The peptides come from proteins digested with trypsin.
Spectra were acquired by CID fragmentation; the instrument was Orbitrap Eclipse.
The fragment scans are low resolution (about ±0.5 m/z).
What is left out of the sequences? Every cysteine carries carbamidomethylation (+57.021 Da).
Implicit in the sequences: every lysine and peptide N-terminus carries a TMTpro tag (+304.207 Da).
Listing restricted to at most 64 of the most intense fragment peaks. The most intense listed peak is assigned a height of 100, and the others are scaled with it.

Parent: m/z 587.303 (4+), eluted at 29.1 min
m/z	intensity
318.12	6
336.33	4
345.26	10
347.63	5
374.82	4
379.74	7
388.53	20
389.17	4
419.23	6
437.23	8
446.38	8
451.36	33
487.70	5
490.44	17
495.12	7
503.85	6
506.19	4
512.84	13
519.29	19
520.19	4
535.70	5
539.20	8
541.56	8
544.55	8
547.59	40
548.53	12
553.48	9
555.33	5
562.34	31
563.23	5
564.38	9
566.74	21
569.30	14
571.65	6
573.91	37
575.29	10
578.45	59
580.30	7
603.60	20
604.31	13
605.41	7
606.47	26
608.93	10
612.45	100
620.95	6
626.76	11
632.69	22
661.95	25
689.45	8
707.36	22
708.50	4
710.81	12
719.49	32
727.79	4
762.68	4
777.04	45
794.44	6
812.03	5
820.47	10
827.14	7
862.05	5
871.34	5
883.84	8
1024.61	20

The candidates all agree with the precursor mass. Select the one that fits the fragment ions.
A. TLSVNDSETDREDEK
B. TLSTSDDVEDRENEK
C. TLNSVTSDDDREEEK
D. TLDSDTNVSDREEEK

TLSTSDDVEDRENEK (B). Ion types: b and y; matched: 9 for A, 19 for B, 7 for C and 7 for D.

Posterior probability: 0.99
Identified fragments: y7 2+ = 612.45; a3 = 578.45; y10 2+ = 777.04; y11 3+ = 547.59; y1 = 451.36; y9 2+ = 719.49; b8 2+ = 562.34; b3 = 606.47; y8 2+ = 661.95; b4 = 707.36; b7 = 1024.61; b2 = 519.29; y5 2+ = 490.44; b7 2+ = 512.84; b9 2+ = 626.76; y11 2+ = 820.47; b8-H2O 2+ = 553.48; b4-H2O = 689.45; y2 = 580.30; b12 2+ = 827.14; b5 = 794.44; b2 isotope = 520.19; b4 isotope = 708.50